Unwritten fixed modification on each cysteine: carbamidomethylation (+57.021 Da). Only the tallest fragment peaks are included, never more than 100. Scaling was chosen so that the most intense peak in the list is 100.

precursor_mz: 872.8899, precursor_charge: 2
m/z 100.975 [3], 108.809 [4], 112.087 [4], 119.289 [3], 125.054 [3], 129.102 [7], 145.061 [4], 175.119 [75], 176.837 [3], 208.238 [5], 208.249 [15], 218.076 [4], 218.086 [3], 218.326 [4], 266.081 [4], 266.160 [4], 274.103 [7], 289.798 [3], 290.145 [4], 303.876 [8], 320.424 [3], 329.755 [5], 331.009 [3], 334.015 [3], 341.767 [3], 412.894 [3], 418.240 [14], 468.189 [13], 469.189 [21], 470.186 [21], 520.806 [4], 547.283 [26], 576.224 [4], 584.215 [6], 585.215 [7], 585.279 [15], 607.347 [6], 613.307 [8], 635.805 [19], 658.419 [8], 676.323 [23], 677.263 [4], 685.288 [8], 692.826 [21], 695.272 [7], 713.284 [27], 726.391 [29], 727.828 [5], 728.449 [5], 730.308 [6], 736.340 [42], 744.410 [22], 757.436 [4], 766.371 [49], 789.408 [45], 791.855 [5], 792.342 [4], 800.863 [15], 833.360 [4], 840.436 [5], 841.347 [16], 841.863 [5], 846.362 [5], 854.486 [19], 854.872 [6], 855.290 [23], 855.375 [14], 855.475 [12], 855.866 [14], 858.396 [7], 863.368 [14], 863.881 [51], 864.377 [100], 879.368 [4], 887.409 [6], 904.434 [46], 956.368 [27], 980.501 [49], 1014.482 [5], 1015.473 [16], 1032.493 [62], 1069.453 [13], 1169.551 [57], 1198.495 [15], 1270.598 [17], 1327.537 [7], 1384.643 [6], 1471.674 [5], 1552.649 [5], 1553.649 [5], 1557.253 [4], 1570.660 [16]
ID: SGESNTHQDIEEKDR, 99%
PTMs: none | Chemical formula: C68H109N23O31 | Theoretical neutral mass: 1743.7660 Da | Precursor error: -0.4 ppm | Share of listed intensity explained: 63% | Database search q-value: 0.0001 | From protein: ATP-dependent clpX-like chaperone, mitochondrial (CLPX, O76031) | Taxon: Homo sapiens | Measured neutral mass: 1743.765 Da
Fragment ions: 175.119 y1, 290.145 y2, 418.240 y3, 547.283 y4, 676.323 y5, 789.408 y6, 904.434 y7, 1032.493 y8, 1169.551 y9, 585.279 y9^2, 1270.598 y10, 635.805 y10^2, 1384.643 y11, 692.826 y11^2, 1471.674 y12, 736.340 y12^2, 800.863 y13^2, 145.061 b2, 274.103 b3, 576.224 b6, 713.284 b7, 841.347 b8, 956.368 b9, 1069.453 b10, 1198.495 b11, 1327.537 b12, 1570.660 b14, 887.409 y7-NH3, 1014.482 y8-H2O, 1015.473 y8-NH3, 727.828 y12-NH3^2, 791.855 y13-H2O^2, 792.342 y13-NH3^2, 695.272 b7-H2O, 1552.649 b14-H2O, 685.288 a7, 863.881 precursor-H2O^2, 864.377 precursor-NH3^2, 112.087 R-NH3 immonium, 1553.649 b14-H2O iso1

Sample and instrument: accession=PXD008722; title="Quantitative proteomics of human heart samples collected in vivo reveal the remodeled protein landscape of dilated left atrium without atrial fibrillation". Taxon: Homo sapiens. Proteins were proteolysed with trypsin. Setup: Q Exactive, HCD.